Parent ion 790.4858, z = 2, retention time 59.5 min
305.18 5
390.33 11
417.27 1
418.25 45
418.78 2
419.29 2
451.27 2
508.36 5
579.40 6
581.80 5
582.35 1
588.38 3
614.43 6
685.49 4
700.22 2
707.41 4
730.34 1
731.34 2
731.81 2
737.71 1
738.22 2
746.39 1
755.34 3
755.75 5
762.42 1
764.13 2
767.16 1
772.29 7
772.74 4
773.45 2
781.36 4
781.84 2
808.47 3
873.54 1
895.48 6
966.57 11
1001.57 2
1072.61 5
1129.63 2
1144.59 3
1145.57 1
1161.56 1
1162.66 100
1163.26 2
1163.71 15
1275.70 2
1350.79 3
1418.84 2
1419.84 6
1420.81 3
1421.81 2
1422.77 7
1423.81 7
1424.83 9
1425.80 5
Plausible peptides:
- [TMTpro]-IPVASTQAGK[TMTpro] - 0.99
Monoisotopic mass: 1578.9590 Da
Precursor mass error: -1.3 ppm
Matched intensity: 64%
Bonds covered: 8 of 9
Order not shown by the fragments: P2-V3
Fragment matches:
451.27: y1 +K[TMTpro]
508.36: y2 +G
579.40: y3 +A
707.41: y4 +Q
808.47: y5 +T
895.48: y6 +S
966.57: y7 +A
1162.66: y9 +PV
581.80: y9²⁺
418.25: b1 +[TMTpro]-I
614.43: b3 +PV
685.49: b4 +A
873.54: b6 +ST
1001.57: b7 +Q
1072.61: b8 +A
1129.63: b9 +G
1144.59: y9-H2O
390.33: a1

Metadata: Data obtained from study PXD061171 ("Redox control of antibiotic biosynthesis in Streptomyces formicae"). Taxonomy: Streptomyces formicae. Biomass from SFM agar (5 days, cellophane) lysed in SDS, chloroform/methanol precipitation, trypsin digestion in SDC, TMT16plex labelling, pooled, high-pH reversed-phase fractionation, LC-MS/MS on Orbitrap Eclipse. The sample: material: whole-cell biomass; medium: SFM agar; time: 5 days growth. The protein sample was treated with trypsin for digestion. Instrument and fragmentation method: Orbitrap Eclipse, CID. Fragment tolerance: 0.5 m/z.